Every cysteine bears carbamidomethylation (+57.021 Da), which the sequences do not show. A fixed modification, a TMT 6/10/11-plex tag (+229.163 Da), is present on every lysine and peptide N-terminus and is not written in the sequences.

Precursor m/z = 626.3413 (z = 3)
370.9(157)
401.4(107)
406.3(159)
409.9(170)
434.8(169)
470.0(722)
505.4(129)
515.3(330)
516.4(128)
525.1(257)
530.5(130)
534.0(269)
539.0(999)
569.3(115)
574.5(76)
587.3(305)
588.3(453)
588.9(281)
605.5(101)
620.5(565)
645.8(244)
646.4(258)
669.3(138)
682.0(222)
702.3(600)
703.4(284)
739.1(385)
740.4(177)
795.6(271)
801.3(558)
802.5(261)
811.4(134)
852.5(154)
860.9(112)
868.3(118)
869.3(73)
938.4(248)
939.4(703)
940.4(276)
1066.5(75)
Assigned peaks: y3 or y7^2+ (401.4) | b8^2+ (434.8) | y8^2+ or b9^2+ (470.0) | y9^2+ (505.4) | b3 (515.3) | b3 13C (516.4) | y10^2+ (534.0) | b10^2+ (539.0) | y11^2+ or y5-H2O (569.3) | y5 (587.3) | b11^2+ (588.3) | p-H2O^3+ (620.5) | b12^2+ (645.8) | b5 (669.3) | y14^2+ (682.0) | y6 (702.3) | y6 13C (703.4) | b14^2+ (739.1) | b6 (740.4) | b15^2+ (795.6) | y7 (801.3) | y7 13C (802.5) | b7 (811.4) | b8 (868.3) | b8 13C (869.3) | y8 (938.4) | b9 (939.4) | b9 13C (940.4) | y10 (1066.5)
Match: EGVPGAAGAHVDGELLR, probability 0.99
Chemical formula: C78[13C]4H134N23[15N]O26
Theoretical neutral mass: 1876.0006 Da
Bond coverage: 11 of 16
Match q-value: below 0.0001
Stretches of unproven order: E1-V3, P4-G5, G13-E14, L16-R17

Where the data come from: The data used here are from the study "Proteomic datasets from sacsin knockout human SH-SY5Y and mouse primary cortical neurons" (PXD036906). The sample is from Mus musculus. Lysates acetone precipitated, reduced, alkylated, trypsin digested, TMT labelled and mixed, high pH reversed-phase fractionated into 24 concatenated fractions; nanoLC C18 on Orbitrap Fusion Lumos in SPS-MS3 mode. Protease used: trypsin. Which fragmentation method? CID. MS2 resolution: low (0.5 m/z tolerance).